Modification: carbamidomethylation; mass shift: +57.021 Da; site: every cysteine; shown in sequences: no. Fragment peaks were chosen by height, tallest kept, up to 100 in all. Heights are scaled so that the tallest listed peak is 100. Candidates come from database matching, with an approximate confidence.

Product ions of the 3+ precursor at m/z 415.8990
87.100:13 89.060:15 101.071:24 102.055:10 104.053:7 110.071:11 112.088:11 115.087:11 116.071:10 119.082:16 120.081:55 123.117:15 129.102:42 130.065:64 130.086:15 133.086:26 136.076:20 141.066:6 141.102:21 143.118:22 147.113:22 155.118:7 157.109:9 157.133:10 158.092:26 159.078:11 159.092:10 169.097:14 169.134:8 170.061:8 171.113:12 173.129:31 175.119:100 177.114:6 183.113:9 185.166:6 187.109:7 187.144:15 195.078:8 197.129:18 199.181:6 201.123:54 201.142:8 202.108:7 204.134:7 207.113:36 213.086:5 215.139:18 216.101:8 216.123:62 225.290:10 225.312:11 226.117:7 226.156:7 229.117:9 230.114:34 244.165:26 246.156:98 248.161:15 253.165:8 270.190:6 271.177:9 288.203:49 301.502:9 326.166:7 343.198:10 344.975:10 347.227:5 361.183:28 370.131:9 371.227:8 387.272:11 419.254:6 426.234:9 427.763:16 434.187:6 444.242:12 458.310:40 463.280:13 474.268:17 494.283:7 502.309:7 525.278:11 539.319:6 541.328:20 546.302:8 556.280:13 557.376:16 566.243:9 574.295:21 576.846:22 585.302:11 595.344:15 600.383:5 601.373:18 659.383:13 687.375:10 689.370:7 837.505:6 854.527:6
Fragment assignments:
- 101.071: Q immonium
- 112.088: R-NH3 immonium
- 157.109: y1-H2O
- 158.092: y1-NH3
- 175.119: y1
- 213.086: b2-NH3
- 230.114: b2
- 246.156: y2
- 343.198: b3
- 361.183: y3
- 426.234: b4-H2O
- 444.242: b4
- 474.268: y4
- 539.319: b5-H2O
- 585.302: y5-NH3
Candidates: {"TQLTLSQIDAR": "very strong, 99%"}
Error: +2.2 ppm
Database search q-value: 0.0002
Source protein: Mannose-1-phosphate guanyltransferase (OGH68_05600, A0ABY6IHB4)
Measured neutral mass: 1244.675 Da
Residues the ladder does not order: T1-Q2, L5-Q7

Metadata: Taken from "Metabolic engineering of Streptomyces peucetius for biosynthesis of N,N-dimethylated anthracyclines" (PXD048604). The biological source of the sample is Streptomyces peucetius subsp. caesius. Cleavage enzyme: trypsin. Instrument and fragmentation method: Q Exactive HF, HCD.